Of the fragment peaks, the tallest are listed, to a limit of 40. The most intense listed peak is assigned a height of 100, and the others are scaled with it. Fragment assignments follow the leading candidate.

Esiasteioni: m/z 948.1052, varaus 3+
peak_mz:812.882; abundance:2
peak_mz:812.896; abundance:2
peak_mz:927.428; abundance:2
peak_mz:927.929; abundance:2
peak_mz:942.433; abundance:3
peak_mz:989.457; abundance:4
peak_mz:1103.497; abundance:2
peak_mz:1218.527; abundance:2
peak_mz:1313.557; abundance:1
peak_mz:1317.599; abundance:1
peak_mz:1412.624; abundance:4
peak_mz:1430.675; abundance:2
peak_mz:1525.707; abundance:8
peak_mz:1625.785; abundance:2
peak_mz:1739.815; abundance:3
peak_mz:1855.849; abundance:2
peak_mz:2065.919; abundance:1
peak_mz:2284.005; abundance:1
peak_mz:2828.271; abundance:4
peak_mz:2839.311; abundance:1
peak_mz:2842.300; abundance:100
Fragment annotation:
* 989.46 = y9
* 1103.50 = y10
* 1218.53 = y11
* 1317.60 = y12
* 1430.68 = y13
* 1313.56 = b12
* 1412.62 = b13
* 1525.71 = b14
* 812.90 = b15(2+)
* 1739.82 = b16
* 927.43 = b17(2+)
* 2065.92 = b19
* 942.43 = p-NH3(3+)
* 2842.30 = p
* 927.93 = b17(2+)+i
Possible sequences:
1. LGC(+57.02)GQGIC(+57.02)HAC(+57.02)VVIVDNPDGTSEEVR - high, 90%
Elemental formula: C115H188N36O42S3 | Error: +3.3 ppm | Bonds covered: 7 of 25

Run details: Digestion protease: trypsin. The data come from timsTOF HT.